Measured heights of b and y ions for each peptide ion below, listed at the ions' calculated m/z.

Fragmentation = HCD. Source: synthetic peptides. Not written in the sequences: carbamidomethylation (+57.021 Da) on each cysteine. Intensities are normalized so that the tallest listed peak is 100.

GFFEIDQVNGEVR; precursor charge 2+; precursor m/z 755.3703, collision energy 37
m/z: 175.119 Int.: 38 <y1>, m/z: 205.097 Int.: 33 <b2>, m/z: 274.187 Int.: 39 <y2>,
m/z: 352.166 Int.: 34 <b3>, m/z: 460.251 Int.: 18 <y4>, m/z: 481.208 Int.: 13 <b4>,
m/z: 574.294 Int.: 40 <y5>, m/z: 673.363 Int.: 29 <y6>, m/z: 801.421 Int.: 65 <y7>,
m/z: 916.448 Int.: 100 <y8>, m/z: 1029.532 Int.: 60 <y9>, m/z: 1158.575 Int.: 32 <y10>,
m/z: 1305.643 Int.: 10 <y11>

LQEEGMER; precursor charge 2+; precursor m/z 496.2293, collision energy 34
m/z: 175.119 Int.: 15 <y1>, m/z: 242.150 Int.: 23 <b2>, m/z: 304.162 Int.: 8 <y2>,
m/z: 371.193 Int.: 3 <b3>, m/z: 435.202 Int.: 3 <y3>, m/z: 492.223 Int.: 31 <y4>,
m/z: 621.266 Int.: 30 <y5>, m/z: 750.309 Int.: 100 <y6>, m/z: 878.367 Int.: 14 <y7>

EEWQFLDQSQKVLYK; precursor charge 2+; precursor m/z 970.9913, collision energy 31
m/z: 147.113 Int.: 42 <y1>, m/z: 259.092 Int.: 46 <b2>, m/z: 310.176 Int.: 100 <y2>,
m/z: 423.260 Int.: 71 <y3>, m/z: 445.172 Int.: 33 <b3>, m/z: 522.329 Int.: 32 <y4>,
m/z: 573.230 Int.: 38 <b4>, m/z: 611.346 Int.: 2 <y10^2+>, m/z: 650.424 Int.: 21 <y5>,
m/z: 684.880 Int.: 15 <y11^2+>, m/z: 710.331 Int.: 4 <b11^2+>, m/z: 720.299 Int.: 29 <b5>,
m/z: 748.909 Int.: 19 <y12^2+>, m/z: 759.865 Int.: 6 <b12^2+>, m/z: 778.482 Int.: 13 <y6>,
m/z: 833.383 Int.: 18 <b6>, m/z: 841.949 Int.: 44 <y13^2+>, m/z: 865.514 Int.: 33 <y7>,
m/z: 906.470 Int.: 5 <y14^2+>, m/z: 948.410 Int.: 8 <b7>, m/z: 993.573 Int.: 44 <y8>,
m/z: 1108.600 Int.: 81 <y9>, m/z: 1163.500 Int.: 4 <b9>, m/z: 1221.684 Int.: 71 <y10>,
m/z: 1291.559 Int.: 4 <b10>, m/z: 1368.752 Int.: 79 <y11>, m/z: 1419.654 Int.: 3 <b11>,
m/z: 1496.811 Int.: 15 <y12>, m/z: 1518.722 Int.: 16 <b12>, m/z: 1631.806 Int.: 10 <b13>,
m/z: 1682.890 Int.: 4 <y13>, m/z: 1794.870 Int.: 2 <b14>, m/z: 1811.933 Int.: 2 <y14>

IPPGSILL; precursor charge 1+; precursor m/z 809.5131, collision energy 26
m/z: 211.144 Int.: 17 <b2>, m/z: 308.197 Int.: 1 <b3>, m/z: 365.218 Int.: 2 <b4>,
m/z: 452.250 Int.: 12 <b5>, m/z: 565.334 Int.: 40 <b6>, m/z: 599.376 Int.: 23 <y6>,
m/z: 678.419 Int.: 47 <b7>, m/z: 696.429 Int.: 100 <y7>

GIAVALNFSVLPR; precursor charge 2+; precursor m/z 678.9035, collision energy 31
m/z: 171.113 Int.: 44 <b2>, m/z: 175.119 Int.: 28 <y1>, m/z: 242.150 Int.: 100 <b3>,
m/z: 272.172 Int.: 46 <y2>, m/z: 341.218 Int.: 19 <b4>, m/z: 385.256 Int.: 37 <y3>,
m/z: 412.255 Int.: 19 <b5>, m/z: 484.324 Int.: 12 <y4>, m/z: 525.340 Int.: 6 <b6>,
m/z: 571.356 Int.: 30 <y5>, m/z: 718.425 Int.: 35 <y6>, m/z: 786.451 Int.: 4 <b8>,
m/z: 832.468 Int.: 76 <y7>, m/z: 945.552 Int.: 70 <y8>, m/z: 1016.589 Int.: 100 <y9>,
m/z: 1115.657 Int.: 20 <y10>, m/z: 1186.694 Int.: 18 <y11>

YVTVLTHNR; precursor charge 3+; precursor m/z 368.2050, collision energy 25
m/z: 175.119 Int.: 5 <y1>, m/z: 213.614 Int.: 7 <y3^2+>, m/z: 263.139 Int.: 10 <b2>,
m/z: 264.138 Int.: 10 <y4^2+>, m/z: 289.162 Int.: 7 <y2>, m/z: 320.680 Int.: 37 <y5^2+>,
m/z: 370.214 Int.: 17 <y6^2+>, m/z: 420.738 Int.: 54 <y7^2+>, m/z: 426.221 Int.: 23 <y3>,
m/z: 470.272 Int.: 17 <y8^2+>, m/z: 527.268 Int.: 50 <y4>, m/z: 640.353 Int.: 100 <y5>,
m/z: 739.421 Int.: 13 <y6>, m/z: 840.469 Int.: 3 <y7>

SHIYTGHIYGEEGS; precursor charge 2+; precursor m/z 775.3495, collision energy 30
m/z: 106.050 Int.: 5 <y1>, m/z: 163.071 Int.: 4 <y2>, m/z: 225.098 Int.: 100 <b2>,
m/z: 292.114 Int.: 5 <y3>, m/z: 338.182 Int.: 42 <b3>, m/z: 398.690 Int.: 16 <b7^2+>,
m/z: 455.233 Int.: 9 <b8^2+>, m/z: 478.178 Int.: 3 <y5>, m/z: 501.246 Int.: 5 <b4>,
m/z: 536.764 Int.: 4 <b9^2+>, m/z: 565.275 Int.: 6 <b10^2+>, m/z: 602.293 Int.: 2 <b5>,
m/z: 629.796 Int.: 14 <b11^2+>, m/z: 641.241 Int.: 3 <y6>, m/z: 659.315 Int.: 4 <b6>,
m/z: 694.318 Int.: 12 <b12^2+>, m/z: 722.828 Int.: 7 <b13^2+>, m/z: 754.325 Int.: 3 <y7>,
m/z: 796.374 Int.: 15 <b7>, m/z: 891.384 Int.: 3 <y8>, m/z: 909.458 Int.: 11 <b8>,
m/z: 948.406 Int.: 4 <y9>, m/z: 1049.453 Int.: 6 <y10>, m/z: 1072.521 Int.: 5 <b9>,
m/z: 1212.517 Int.: 14 <y11>, m/z: 1258.585 Int.: 3 <b11>, m/z: 1325.601 Int.: 10 <y12>